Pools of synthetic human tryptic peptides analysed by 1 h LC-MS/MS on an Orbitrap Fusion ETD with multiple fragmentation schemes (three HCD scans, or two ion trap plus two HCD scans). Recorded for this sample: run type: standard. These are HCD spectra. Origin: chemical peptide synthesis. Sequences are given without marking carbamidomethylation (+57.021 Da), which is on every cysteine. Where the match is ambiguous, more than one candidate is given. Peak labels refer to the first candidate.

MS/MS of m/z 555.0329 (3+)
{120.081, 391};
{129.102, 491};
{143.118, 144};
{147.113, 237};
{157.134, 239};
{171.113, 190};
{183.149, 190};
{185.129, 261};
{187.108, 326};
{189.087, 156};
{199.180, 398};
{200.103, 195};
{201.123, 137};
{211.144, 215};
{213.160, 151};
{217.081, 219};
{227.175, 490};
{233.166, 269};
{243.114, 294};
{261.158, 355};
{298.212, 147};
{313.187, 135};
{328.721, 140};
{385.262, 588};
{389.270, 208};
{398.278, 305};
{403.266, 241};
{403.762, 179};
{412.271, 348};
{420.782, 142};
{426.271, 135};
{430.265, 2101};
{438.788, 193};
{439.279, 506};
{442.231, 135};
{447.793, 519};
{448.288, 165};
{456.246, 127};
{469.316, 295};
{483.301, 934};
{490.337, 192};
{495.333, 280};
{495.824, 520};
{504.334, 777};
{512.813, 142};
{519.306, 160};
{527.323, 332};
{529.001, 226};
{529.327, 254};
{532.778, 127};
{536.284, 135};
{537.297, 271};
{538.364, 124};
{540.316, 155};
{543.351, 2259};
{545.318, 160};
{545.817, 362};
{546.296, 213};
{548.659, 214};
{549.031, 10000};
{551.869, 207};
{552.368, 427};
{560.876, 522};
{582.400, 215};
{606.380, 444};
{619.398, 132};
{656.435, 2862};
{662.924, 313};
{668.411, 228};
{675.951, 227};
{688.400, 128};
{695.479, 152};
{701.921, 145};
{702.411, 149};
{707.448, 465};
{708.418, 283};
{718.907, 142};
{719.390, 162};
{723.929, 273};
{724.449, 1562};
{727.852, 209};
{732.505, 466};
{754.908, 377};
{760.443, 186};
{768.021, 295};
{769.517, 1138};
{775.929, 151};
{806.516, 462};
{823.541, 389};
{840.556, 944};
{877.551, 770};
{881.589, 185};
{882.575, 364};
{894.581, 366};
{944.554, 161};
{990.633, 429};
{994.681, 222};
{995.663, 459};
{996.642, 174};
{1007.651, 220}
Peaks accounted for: 147.113 (y1+ +K) | 430.265 (y4+ +PSV) | 543.351 (y5+ +I) | 656.435 (y6+ +L) | 328.721 (y6++) | 769.517 (y7+ +L) | 385.262 (y7++) | 840.556 (y8+ +A) | 420.782 (y8++) | 675.951 (y13++) | 732.505 (y14++ +L) | 768.021 (y15++ +A) | 200.103 (b2+ +QA) | 313.187 (b3+ +L) | 426.271 (b4+ +L) | 823.541 (b8+) | 412.271 (b8++) | 894.581 (b9+ +A) | 447.793 (b9++) | 504.334 (b10++ +L) | 560.876 (b11++ +L) | 129.102 (y1-H2O+) | 707.448 (b7-NH3+) | 806.516 (b8-NH3+) | 403.266 (b8-H2O++) | 403.762 (b8-NH3++) | 877.551 (b9-NH3+) | 438.788 (b9-H2O++) | 439.279 (b9-NH3++) | 990.633 (b10-NH3+) | 495.333 (b10-H2O++) | 495.824 (b10-NH3++) | 551.869 (b11-H2O++) | 552.368 (b11-NH3++) | 398.278 (a4+) | 549.031 (precursor-H2O+++) | 143.118 (GL-CO internal) | 157.134 (AL-CO internal) | 171.113 (GL internal) | 183.149 (IP-CO internal) | 185.129 (AL internal) | 187.108 (SV internal) | 199.180 (LL-CO internal) | 211.144 (IP internal) | 213.160 (LV internal) | 227.175 (LL internal) | 298.212 (ALL internal)
Best candidate: QALLKGLVALLIPSVK
Conf.: 99%
Precursor neutral mass: 1662.077 Da | Stretches of unproven order: K5-V8, P13-V15